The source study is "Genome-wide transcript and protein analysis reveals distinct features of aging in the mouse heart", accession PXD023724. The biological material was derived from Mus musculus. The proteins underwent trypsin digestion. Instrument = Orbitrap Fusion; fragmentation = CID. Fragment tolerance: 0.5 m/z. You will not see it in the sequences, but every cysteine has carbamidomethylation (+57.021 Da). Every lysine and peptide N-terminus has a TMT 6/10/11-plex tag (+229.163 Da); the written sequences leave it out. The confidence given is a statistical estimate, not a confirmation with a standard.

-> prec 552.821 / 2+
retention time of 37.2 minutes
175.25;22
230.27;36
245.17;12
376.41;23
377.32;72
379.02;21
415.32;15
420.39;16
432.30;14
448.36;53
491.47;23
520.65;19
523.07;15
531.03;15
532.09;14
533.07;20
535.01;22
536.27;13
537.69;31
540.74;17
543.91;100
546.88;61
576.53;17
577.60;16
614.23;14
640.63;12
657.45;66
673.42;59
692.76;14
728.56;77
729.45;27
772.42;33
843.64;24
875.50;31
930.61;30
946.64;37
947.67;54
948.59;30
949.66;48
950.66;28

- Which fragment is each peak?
  175.25 y1 +R
432.30 y4 +VAS
657.45 y6 +PQ
728.56 y7 +A
377.32 b1 +F
448.36 b2 +A
673.42 b4 +PQ
772.42 b5 +V
843.64 b6 +A
930.61 b7 +S
245.17 y2-NH3
415.32 y4-NH3
420.39 a2
543.91 precursor-H2O^2
729.45 y7 isotope

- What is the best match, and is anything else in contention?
  FAPQVASR - 99%

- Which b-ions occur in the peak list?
  b1, b2, b4, b5, b6 and b7.

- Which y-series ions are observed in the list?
  y1, y4, y6 and y7.

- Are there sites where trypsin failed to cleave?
  The peptide contains none.